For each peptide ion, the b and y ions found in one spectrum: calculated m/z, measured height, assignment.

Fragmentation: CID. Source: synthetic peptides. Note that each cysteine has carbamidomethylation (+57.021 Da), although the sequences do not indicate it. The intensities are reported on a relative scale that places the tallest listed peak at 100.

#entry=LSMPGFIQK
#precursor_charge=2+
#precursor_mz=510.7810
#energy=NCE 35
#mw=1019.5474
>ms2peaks
147.11; 1 [y1+] | 201.12; 8 [b2+] | 268.17; 1 [y4++]
275.17; 1 [y2+] | 332.16; 4 [b3+] | 345.20; 6 [y6++]
388.26; 2 [y3+] | 410.72; 57 [y7++] | 429.22; 1 [b4+]
454.24; 2 [y8++] | 486.24; 1 [b5+] | 535.32; 1 [y4+]
592.35; 3 [y5+] | 633.31; 2 [b6+] | 689.40; 100 [y6+]
746.39; 2 [b7+] | 820.44; 20 [y7+] | 874.45; 3 [b8+]
907.47; 4 [y8+]

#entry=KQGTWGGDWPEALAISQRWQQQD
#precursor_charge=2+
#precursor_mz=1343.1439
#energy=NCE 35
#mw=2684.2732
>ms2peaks
390.16; 1 [y3+] | 415.23; 1 [b4+] | 518.22; 1 [y4+]
601.31; 4 [b5+] | 657.30; 1 [b12++] | 658.33; 3 [b6+]
704.30; 2 [y5+] | 715.35; 5 [b7+] | 722.37; 1 [y12++]
749.36; 1 [b14++] | 805.90; 1 [b15++] | 830.38; 100 [b8+]
835.42; 2 [y14++] | 860.40; 11 [y6+] | 913.45; 1 [b17++]
928.46; 2 [y15++] | 988.46; 9 [y7+] | 1014.48; 1 [y17++]
1016.46; 23 [b9+] | 1075.49; 68 [y8+] | 1084.54; 8 [b19++]
1113.51; 1 [b10+] | 1186.56; 2 [y20++] | 1188.58; 22 [y9+]
1242.55; 20 [b11+] | 1259.61; 33 [y10+] | 1276.63; 2 [b22++]
1313.59; 12 [b12+]

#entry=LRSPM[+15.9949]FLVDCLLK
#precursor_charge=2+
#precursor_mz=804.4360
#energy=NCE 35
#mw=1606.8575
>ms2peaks
260.20; 12 [y2+] | 270.19; 7 [b2+] | 357.22; 6 [b3+]
373.28; 5 [y3+] | 374.21; 5 [y6++] | 431.24; 3 [b7++]
480.77; 9 [b8++] | 504.28; 3 [y8++] | 533.31; 99 [y4+]
538.28; 7 [b9++] | 577.80; 3 [y9++] | 601.31; 13 [b5+]
618.30; 15 [b10++] | 626.33; 11 [y10++] | 648.34; 38 [y5+]
669.84; 71 [y11++] | 674.84; 27 [b11++] | 731.38; 16 [b12++]
747.41; 29 [y6+] | 747.89; 29 [y12++] | 748.38; 28 [b6+]
860.49; 7 [y7+] | 861.47; 16 [b7+] | 960.53; 26 [b8+]
1007.56; 8 [y8+] | 1075.56; 100 [b9+] | 1154.59; 3 [y9+]
1235.59; 6 [b10+] | 1251.65; 8 [y10+] | 1338.68; 11 [y11+]
1348.68; 24 [b11+] | 1461.76; 24 [b12+] | 1494.78; 1 [y12+]

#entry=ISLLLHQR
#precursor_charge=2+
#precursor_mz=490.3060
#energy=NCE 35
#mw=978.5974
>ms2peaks
175.12; 5 [y1+] | 201.12; 9 [b2+] | 277.16; 5 [y4++]
303.18; 30 [y2+] | 314.21; 24 [b3+] | 333.71; 13 [y5++]
339.22; 1 [b6++] | 390.25; 76 [y6++] | 403.25; 1 [b7++]
427.29; 22 [b4+] | 433.76; 85 [y7++] | 440.24; 91 [y3+]
540.38; 6 [b5+] | 553.32; 100 [y4+] | 666.40; 61 [y5+]
677.43; 20 [b6+] | 779.49; 26 [y6+] | 805.49; 7 [b7+]
866.52; 12 [y7+]

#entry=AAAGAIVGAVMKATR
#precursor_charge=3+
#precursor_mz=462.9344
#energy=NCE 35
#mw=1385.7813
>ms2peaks
143.08; 6 [b2+] | 175.12; 1 [y1+] | 214.12; 3 [b3+]
238.15; 1 [y4++] | 271.14; 3 [b4+] | 276.17; 1 [y2+]
303.67; 1 [y5++] | 342.18; 7 [b5+] | 347.20; 1 [y3+]
353.21; 2 [y6++] | 388.73; 4 [y7++] | 417.24; 14 [y8++]
455.26; 5 [b6+] | 466.77; 2 [y9++] | 475.30; 2 [y4+]
520.80; 1 [b12++] | 523.31; 22 [y10++] | 554.33; 4 [b7+]
556.32; 1 [b13++] | 558.83; 10 [y11++] | 587.34; 58 [y12++]
606.34; 3 [y5+] | 611.35; 1 [b8+] | 622.86; 100 [y13++]
658.38; 7 [y14++] | 682.39; 1 [b9+] | 705.41; 1 [y6+]
776.44; 1 [y7+] | 781.46; 1 [b10+] | 833.47; 1 [y8+]
912.50; 1 [b11+] | 932.53; 1 [y9+]